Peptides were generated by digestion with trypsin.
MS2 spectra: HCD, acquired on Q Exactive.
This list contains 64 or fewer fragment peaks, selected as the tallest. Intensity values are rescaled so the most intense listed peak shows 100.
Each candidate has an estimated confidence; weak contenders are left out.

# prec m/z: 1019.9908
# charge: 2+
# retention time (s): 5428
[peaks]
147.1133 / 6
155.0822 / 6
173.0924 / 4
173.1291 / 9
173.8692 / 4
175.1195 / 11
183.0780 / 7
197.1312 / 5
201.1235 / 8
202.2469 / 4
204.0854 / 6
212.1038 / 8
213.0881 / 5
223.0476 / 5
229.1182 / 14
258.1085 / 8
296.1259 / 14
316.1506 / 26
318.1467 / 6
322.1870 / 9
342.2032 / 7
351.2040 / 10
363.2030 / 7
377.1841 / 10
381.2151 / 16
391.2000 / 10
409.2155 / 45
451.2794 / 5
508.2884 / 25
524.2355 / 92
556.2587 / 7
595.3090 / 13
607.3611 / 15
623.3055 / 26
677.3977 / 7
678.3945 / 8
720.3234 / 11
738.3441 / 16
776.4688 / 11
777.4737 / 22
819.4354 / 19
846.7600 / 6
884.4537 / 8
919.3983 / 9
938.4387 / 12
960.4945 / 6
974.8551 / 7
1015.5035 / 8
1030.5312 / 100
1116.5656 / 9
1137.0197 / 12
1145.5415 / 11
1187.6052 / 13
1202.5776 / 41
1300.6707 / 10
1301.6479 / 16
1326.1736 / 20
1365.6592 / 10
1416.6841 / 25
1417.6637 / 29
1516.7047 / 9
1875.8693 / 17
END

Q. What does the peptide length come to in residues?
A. The peptide has 19 residues.

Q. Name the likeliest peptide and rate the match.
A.
1. [-17.0265]-QPSLDVDVGDPNPDVVSFR, 0.99

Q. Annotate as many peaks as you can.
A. y1 175.12; y2 322.19; y4 508.29; y5 607.36; y7 819.44; y9 1030.53; y11 1202.58; y12 1301.65; y13 1416.68; b3 296.13; b4 409.22; b5 524.24; b6 623.31; b4-H2O 391.20; b7-H2O 720.32; a4 381.22; a6 595.31; int. SL-CO 173.13; int. SL 201.12; int. PN 212.10; int. DP 213.09; int. LD 229.12; int. SLD 316.15

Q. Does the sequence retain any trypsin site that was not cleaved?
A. The peptide contains none.

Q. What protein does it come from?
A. Dual specificity calcium/calmodulin-dependent 3',5'-cyclic nucleotide phosphodiesterase 1B (Pde1b, Q01065), residues 463 to 481.

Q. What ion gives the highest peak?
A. Identity of m/z 1030.5312: y9 - the last 9 residues (PNPDVVSFR), charge 1+.

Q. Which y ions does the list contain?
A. y1, y2, y4, y5, y7, y9, y11, y12 and y13.